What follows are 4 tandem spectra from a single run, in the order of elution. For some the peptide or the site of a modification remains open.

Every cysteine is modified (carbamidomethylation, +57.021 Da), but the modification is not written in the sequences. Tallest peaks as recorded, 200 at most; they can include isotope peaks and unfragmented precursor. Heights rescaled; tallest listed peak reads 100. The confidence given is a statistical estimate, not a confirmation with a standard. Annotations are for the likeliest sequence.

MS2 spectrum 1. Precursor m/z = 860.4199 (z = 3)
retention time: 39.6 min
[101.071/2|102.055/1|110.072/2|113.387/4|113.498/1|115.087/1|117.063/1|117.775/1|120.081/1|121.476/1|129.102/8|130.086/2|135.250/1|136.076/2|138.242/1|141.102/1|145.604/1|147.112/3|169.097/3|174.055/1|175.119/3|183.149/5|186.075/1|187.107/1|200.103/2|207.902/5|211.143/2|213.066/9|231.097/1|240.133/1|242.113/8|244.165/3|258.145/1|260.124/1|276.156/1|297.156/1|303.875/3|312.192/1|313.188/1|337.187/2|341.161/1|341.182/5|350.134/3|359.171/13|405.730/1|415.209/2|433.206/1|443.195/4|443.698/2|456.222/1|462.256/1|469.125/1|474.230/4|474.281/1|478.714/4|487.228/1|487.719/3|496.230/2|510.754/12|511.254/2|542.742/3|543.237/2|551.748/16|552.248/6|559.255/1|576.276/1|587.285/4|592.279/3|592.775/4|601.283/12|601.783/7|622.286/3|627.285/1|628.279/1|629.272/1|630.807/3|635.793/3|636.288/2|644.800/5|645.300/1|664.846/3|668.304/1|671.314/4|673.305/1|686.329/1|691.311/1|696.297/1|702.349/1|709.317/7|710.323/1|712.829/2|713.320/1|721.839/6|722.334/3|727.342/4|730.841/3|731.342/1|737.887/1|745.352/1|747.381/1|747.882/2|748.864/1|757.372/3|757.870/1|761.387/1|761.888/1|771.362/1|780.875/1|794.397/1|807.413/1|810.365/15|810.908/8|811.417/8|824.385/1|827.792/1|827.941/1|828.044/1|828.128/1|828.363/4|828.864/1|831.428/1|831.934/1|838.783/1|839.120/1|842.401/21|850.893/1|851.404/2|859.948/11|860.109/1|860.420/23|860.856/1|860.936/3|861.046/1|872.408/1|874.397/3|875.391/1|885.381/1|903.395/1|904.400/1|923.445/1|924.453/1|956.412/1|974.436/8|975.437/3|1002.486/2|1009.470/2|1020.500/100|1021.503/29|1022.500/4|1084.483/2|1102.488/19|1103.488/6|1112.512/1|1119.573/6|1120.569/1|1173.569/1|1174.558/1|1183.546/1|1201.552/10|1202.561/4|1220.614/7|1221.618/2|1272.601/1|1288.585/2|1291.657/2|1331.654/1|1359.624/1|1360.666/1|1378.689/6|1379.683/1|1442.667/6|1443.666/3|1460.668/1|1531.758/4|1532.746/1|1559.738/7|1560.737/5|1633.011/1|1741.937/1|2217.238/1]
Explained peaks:
  101.071 Q immonium
  102.055 a1+
  129.102 y1-H2O+
  130.086 y1-NH3+
  147.112 y1+
  169.097 internal VS-H2O
  183.149 internal PI-CO
  187.107 internal VS
  200.103 internal AQ
  211.143 internal PI
  231.097 b2+
  242.113 internal SAT-H2O
  258.145 y2-H2O+
  260.124 internal SAT
  276.156 y2+
  312.192 internal PIT
  443.195 b7-H2O++
  443.698 b7-H2O++ isotope
  456.222 b4-H2O+
  462.256 y4+
  474.230 b4+
  478.714 b8-H2O++
  487.719 b8++
  510.754 y9++
  511.254 y9++ isotope
  542.742 b9-H2O++
  543.237 b9-NH3++
  551.748 b9++
  552.248 b9++ isotope
  559.255 internal PITSC
  592.279 b10-H2O++
  592.775 b10-NH3++
  601.283 b10++
  601.783 b10++ isotope
  622.286 y5+
  635.793 b11-H2O++
  644.800 b11++
  645.300 b11++ isotope
  668.304 b6-NH3+
  671.314 b12-H2O++
  691.311 y6-H2O+
  709.317 y6+
  710.323 y6+ isotope
  721.839 b13-H2O++
  722.334 b13-H2O++ isotope
  730.841 b13++
  731.342 b13++ isotope
  771.362 b14-H2O++
  794.397 y15-H2O++
  810.365 y7+
  860.420 prec+++
  885.381 b7-H2O+
  903.395 b7+
  904.400 b7+ isotope
  923.445 y8+
  924.453 y8+ isotope
  956.412 b8-H2O+
  974.436 b8+
  975.437 b8+ isotope
  1002.486 y9-H2O+
  1020.500 y9+
  1021.503 y9+ isotope
  1022.500 y9+ 2nd isotope
  1084.483 b9-H2O+
  1102.488 b9+
  1103.488 b9+ isotope
  1119.573 y10+
  1120.569 y10+ isotope
  1173.569 a10+
  1183.546 b10-H2O+
  1201.552 b10+
  1202.561 b10+ isotope
  1220.614 y11+
  1221.618 y11+ isotope
  1288.585 b11+
  1291.657 y12+
  1359.624 b12+
  1360.666 y13-H2O+
  1378.689 y13+
  1379.683 y13+ isotope
  1442.667 b13-H2O+
  1443.666 b13-H2O+ isotope
  1460.668 b13+
  1559.738 b14+
  1560.737 b14+ isotope
Peptide: ETSRPNW(diox)AQVSATVPITSCSVEK, fairly high, 85%; something else, very low, 15%

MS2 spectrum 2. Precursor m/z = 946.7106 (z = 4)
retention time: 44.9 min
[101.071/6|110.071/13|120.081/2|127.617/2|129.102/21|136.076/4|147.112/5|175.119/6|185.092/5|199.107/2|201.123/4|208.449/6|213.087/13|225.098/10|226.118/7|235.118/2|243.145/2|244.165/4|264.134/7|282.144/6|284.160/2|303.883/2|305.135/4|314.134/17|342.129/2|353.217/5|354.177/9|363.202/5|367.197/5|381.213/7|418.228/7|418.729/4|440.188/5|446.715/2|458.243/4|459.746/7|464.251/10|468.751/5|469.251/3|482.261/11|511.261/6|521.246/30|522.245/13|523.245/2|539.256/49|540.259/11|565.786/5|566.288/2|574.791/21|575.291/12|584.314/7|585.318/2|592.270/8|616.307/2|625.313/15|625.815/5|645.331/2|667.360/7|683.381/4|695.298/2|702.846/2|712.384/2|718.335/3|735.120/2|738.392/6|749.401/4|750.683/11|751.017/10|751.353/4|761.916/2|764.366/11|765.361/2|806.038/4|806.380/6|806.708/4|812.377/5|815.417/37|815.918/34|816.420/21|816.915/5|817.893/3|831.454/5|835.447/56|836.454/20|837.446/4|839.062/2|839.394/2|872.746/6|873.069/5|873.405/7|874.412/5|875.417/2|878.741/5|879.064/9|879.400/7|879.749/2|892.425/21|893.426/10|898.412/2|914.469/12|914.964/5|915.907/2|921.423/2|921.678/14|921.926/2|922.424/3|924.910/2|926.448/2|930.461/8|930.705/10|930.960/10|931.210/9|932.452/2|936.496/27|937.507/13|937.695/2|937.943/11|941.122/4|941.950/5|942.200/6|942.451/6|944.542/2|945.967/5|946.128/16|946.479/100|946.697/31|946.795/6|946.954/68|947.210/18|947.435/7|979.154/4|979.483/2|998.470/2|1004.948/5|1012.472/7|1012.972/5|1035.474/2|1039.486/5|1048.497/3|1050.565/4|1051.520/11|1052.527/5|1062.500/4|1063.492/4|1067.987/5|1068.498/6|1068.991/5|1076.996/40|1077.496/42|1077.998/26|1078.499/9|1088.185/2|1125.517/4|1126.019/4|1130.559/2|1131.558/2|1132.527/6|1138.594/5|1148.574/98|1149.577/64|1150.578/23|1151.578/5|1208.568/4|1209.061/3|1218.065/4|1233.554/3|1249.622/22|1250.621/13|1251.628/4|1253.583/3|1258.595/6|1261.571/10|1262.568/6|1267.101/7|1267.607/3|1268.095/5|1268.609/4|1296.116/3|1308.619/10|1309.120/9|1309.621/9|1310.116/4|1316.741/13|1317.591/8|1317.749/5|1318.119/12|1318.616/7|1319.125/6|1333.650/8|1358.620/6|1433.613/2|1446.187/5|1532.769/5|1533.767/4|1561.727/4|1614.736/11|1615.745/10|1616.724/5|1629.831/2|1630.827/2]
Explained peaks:
  101.071 Q immonium
  110.071 H immonium
  120.081 F immonium
  175.119 y1+
  185.092 internal PS
  199.107 internal TP
  201.123 internal VT
  213.087 internal PD
  225.098 b2+
  226.118 internal PQ
  235.118 internal PH
  264.134 internal PPS-H2O
  282.144 internal PPS
  284.160 internal SVP
  314.134 internal TPD
  342.129 internal PED
  354.177 internal PQQ
  381.213 internal PPSV
  418.228 y7++
  418.729 y7++ isotope
  440.188 b4+
  446.715 b8++
  459.746 y8-H2O++
  468.751 y8++
  469.251 y8++ isotope
  482.261 internal PPSVT
  511.261 a5+
  521.246 b14+++
  539.256 b5+
  540.259 b5+ isotope
  565.786 y10-H2O++
  566.288 y10-H2O++ isotope
  574.791 y10++
  575.291 y10++ isotope
  592.270 internal PHEVE
  616.307 y11-H2O++
  625.313 y11++
  625.815 y11++ isotope
  667.360 y5+
  695.298 internal PQQPED
  718.335 b19+++
  738.392 y6+
  750.683 b20+++
  751.017 b20+++ isotope
  751.353 b20+++ 2nd isotope
  764.366 b7+
  815.417 y15++
  815.918 y15++ isotope
  816.420 y15++ 2nd isotope
  816.915 y15++ 3rd isotope
  835.447 y7+
  836.454 y7+ isotope
  892.425 b8+
  893.426 b8+ isotope
  898.412 b16++
  936.496 y8+
  937.507 y8+ isotope
  941.950 prec-NH3++++
  942.200 prec-NH3++++ isotope
  942.451 prec-NH3++++ 2nd isotope
  1012.472 b18++
  1012.972 b18++ isotope
  1051.520 y9+
  1052.527 y9+ isotope
  1067.987 b19-H2O++
  1068.498 b19-H2O++ isotope
  1068.991 b19-H2O++ 2nd isotope
  1076.996 b19++
  1077.496 b19++ isotope
  1077.998 b19++ 2nd isotope
  1078.499 b19++ 3rd isotope
  1125.517 b20++
  1126.019 b20++ isotope
  1130.559 y10-H2O+
  1131.558 y10-NH3+
  1148.574 y10+
  1149.577 y10+ isotope
  1150.578 y10+ 2nd isotope
  1151.578 y10+ 3rd isotope
  1208.568 b22-H2O++
  1209.061 b22-H2O++ isotope
  1233.554 b11+
  1249.622 y11+
  1250.621 y11+ isotope
  1251.628 y11+ 2nd isotope
  1258.595 b23-NH3++
  1267.101 b23++
  1267.607 b23++ isotope
  1308.619 b24-H2O++
  1309.120 b24-H2O++ isotope
  1309.621 b24-H2O++ 2nd isotope
  1310.116 b24-H2O++ 3rd isotope
  1532.769 y14+
  1533.767 y14+ isotope
  1561.727 b14+
  1629.831 y15+
  1630.827 y15+ isotope
Peptide: HSQSVPQQPEDEAKPHEVEPPSVTPDTPATMFLR with an M+2 precursor, high, 99%

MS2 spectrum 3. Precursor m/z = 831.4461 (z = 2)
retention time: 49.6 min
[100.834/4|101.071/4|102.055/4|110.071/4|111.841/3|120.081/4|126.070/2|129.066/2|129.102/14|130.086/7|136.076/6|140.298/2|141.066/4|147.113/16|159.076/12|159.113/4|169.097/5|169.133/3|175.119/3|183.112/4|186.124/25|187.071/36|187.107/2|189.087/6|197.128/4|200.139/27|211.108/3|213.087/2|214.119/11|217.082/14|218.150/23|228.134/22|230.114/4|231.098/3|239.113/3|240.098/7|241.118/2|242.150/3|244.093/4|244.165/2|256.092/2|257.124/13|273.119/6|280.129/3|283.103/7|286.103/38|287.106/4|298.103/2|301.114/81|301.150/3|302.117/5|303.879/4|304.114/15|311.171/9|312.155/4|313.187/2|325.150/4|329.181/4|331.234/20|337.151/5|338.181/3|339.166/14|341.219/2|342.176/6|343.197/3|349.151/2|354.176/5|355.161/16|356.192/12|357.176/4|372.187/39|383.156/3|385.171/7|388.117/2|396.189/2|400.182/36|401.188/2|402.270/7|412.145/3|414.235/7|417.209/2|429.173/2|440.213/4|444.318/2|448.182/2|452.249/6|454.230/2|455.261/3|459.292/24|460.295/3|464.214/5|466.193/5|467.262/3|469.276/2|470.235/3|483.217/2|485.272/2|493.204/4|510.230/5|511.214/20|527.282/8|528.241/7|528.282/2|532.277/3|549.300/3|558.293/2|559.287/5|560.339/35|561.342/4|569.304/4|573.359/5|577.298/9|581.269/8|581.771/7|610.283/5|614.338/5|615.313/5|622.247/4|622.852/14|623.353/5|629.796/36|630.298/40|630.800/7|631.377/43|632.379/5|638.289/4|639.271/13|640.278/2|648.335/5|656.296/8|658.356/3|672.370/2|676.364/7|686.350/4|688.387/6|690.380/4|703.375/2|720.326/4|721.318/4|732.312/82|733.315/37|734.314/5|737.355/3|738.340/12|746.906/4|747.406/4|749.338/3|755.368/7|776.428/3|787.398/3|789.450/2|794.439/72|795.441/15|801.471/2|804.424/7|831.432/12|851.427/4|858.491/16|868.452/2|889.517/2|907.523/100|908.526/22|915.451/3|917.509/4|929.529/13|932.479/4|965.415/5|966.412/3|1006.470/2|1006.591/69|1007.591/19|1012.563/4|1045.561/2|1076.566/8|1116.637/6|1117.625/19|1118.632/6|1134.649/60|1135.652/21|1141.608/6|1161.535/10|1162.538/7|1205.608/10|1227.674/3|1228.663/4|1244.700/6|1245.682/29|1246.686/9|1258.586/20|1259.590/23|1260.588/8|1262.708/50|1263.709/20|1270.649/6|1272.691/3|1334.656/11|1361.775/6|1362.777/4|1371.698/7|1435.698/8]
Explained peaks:
  101.071 Q immonium
  129.066 internal GA
  129.102 y1-H2O+
  130.086 y1-NH3+
  136.076 Y immonium
  147.113 y1+
  159.076 a2+
  186.124 internal NV-CO
  187.071 b2+
  200.139 y2-H2O+
  214.119 internal NV
  218.150 y2+
  228.134 internal VQ
  230.114 internal ATG
  242.150 internal GAL
  244.093 internal Q(deam)N
  257.124 internal QQ
  273.119 a3+
  283.103 b3-H2O+
  301.114 b3+
  301.150 internal ATGA
  302.117 b3+ isotope
  313.187 internal GALA
  331.234 y3+
  341.219 internal QVI
  342.176 internal NVQ
  343.197 internal TGAL
  356.192 internal VQQ
  372.187 a4+
  383.156 b4-NH3+
  400.182 b4+
  401.188 b4+ isotope
  402.270 y4+
  455.261 internal VQQV
  459.292 y5+
  460.295 y5+ isotope
  469.276 internal QQVI
  470.235 internal NVQQ
  510.230 b5-H2O+
  511.214 b5-NH3+
  528.241 b5+
  560.339 y6+
  561.342 y6+ isotope
  622.852 y12-H2O++
  623.353 y12-H2O++ isotope
  631.377 y7+
  632.379 y7+ isotope
  638.289 b6-H2O+
  639.271 b6-NH3+
  640.278 b6-NH3+ isotope
  656.296 b6+
  737.355 b7-H2O+
  738.340 b7-NH3+
  755.368 b7+
  776.428 y8-H2O+
  794.439 y8+
  795.441 y8+ isotope
  851.427 b8-NH3+
  868.452 b8+
  889.517 y9-H2O+
  907.523 y9+
  908.526 y9+ isotope
  1006.591 y10+
  1007.591 y10+ isotope
  1116.637 y11-H2O+
  1117.625 y11-NH3+
  1118.632 y11-NH3+ isotope
  1134.649 y11+
  1135.652 y11+ isotope
  1244.700 y12-H2O+
  1245.682 y12-NH3+
  1246.686 y12-NH3+ isotope
  1262.708 y12+
  1263.709 y12+ isotope
  1361.775 y13+
  1362.777 y13+ isotope
Peptide: GQ(deam)NVQQVIYATGALAK, high, 98%

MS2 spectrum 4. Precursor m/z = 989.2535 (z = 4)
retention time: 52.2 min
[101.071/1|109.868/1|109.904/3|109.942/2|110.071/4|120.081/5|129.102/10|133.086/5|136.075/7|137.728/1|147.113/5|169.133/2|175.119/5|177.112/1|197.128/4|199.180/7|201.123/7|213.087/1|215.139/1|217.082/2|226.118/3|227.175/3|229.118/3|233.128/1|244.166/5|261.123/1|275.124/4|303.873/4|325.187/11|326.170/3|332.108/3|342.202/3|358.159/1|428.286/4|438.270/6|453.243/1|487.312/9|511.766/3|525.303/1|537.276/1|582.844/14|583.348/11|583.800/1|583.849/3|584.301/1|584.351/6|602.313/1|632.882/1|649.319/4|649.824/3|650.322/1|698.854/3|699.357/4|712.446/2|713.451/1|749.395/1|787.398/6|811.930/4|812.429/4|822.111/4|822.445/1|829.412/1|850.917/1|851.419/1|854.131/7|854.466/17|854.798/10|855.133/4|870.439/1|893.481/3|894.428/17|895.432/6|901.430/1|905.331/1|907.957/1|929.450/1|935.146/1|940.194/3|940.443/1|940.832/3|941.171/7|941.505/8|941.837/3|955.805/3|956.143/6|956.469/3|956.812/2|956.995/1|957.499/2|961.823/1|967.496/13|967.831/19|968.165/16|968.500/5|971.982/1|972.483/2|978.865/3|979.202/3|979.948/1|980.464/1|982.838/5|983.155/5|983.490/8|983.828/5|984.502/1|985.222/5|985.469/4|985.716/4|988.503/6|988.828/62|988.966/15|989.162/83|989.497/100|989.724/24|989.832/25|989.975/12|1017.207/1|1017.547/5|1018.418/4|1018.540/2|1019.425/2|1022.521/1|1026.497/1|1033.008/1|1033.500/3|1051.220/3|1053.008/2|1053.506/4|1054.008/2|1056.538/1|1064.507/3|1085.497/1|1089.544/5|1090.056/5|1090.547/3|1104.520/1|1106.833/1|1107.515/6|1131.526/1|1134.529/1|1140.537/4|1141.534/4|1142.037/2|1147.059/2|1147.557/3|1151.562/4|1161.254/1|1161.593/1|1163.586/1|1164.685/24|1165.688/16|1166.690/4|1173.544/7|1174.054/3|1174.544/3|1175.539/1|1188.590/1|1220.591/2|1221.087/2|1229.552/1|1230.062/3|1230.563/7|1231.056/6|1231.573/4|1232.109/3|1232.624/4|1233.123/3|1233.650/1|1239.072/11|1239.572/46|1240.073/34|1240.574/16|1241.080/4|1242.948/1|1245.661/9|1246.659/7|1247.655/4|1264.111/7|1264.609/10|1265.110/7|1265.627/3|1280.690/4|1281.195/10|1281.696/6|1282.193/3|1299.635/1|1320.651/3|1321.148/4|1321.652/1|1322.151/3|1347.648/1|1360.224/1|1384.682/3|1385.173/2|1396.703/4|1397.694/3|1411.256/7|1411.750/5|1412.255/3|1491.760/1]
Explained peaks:
  101.071 Q immonium
  136.075 Y immonium
  175.119 y1+
  199.180 a2+
  227.175 b2+
  325.187 internal VPQ
  326.170 internal DLP
  332.108 internal DES
  342.202 b3+
  358.159 internal LDE
  453.243 internal PQNI
  582.844 y10++
  583.348 y10++ isotope
  583.849 y10++ 2nd isotope
  712.446 y6+
  713.451 y6+ isotope
  822.111 y21+++
  822.445 y21+++ isotope
  854.466 y22+++
  854.798 y22+++ isotope
  855.133 y22+++ 2nd isotope
  893.481 y15++
  941.171 y24+++
  941.505 y24+++ isotope
  941.837 y24+++ 2nd isotope
  978.865 y25+++
  979.202 y25+++ isotope
  1017.207 y26+++
  1017.547 y26+++ isotope
  1018.418 b9+
  1019.425 b9+ isotope
  1161.254 y30+++
  1161.593 y30+++ isotope
  1164.685 y10+
  1165.688 y10+ isotope
  1166.690 y10+ 2nd isotope
  1281.195 y22++
  1281.696 y22++ isotope
  1282.193 y22++ 2nd isotope
  1411.256 y24++
  1411.750 y24++ isotope
  1412.255 y24++ 2nd isotope
Peptide: ILDESEDTDLPYPPPQREAN(deam)IYMVPQNIKPALQR with an M+2 precursor, medium, 80%; something else, very low, 20%

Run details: The sample derives from Homo sapiens. Conditions of this sample: material: right atrium biopsy; clinical group: mitral valve regurgitation; fraction: 10. Protease used: trypsin. Fragmentation was carried out by HCD, with Q Exactive as the instrument.